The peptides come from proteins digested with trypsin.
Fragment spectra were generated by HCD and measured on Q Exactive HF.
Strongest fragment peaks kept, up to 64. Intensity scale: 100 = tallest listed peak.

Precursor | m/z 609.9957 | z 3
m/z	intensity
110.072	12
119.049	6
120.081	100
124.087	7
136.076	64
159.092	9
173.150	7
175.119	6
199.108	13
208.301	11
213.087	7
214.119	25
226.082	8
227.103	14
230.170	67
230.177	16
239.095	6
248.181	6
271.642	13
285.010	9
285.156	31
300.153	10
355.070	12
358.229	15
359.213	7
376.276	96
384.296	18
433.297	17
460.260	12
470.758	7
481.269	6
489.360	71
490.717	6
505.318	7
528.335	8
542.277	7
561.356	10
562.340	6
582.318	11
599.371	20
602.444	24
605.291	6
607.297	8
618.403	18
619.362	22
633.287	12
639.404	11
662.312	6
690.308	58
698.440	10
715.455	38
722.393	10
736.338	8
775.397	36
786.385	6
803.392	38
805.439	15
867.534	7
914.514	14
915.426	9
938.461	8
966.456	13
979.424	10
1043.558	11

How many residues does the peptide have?
It has 11 residues.

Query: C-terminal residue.
Residue: lysine (K).

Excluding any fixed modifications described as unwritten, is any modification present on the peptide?
Yes (a TMT 6/10/11-plex tag on the N-terminus, carbamidomethylation on C3 and a TMT 6/10/11-plex tag on K11).

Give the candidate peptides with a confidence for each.
[+229.1629]-ENC[+57.0215]GIYFPEIK[+229.1629]
How sure: 0.99

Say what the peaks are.
imm F (120.081), y1+ (376.276), y2+ (489.360), tag ion (230.170), imm Y (136.076), b4+ (690.308), b5+ (803.392), y4+ (715.455), a5+ (775.397), y3+ (618.403), y4++ (358.229), internal-PE (227.103), b6+ (966.456), internal-PE-CO (199.108), b3+ (633.287), a6+ (938.461), b1+ (359.213), a4+ (662.312), a3+ (605.291)

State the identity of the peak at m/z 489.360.
mz=489.360; ion=y2+; description=the last 2 residues (IK), charge 1+

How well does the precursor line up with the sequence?
The mass error is +0.6 ppm, as the calculated m/z is 609.9954.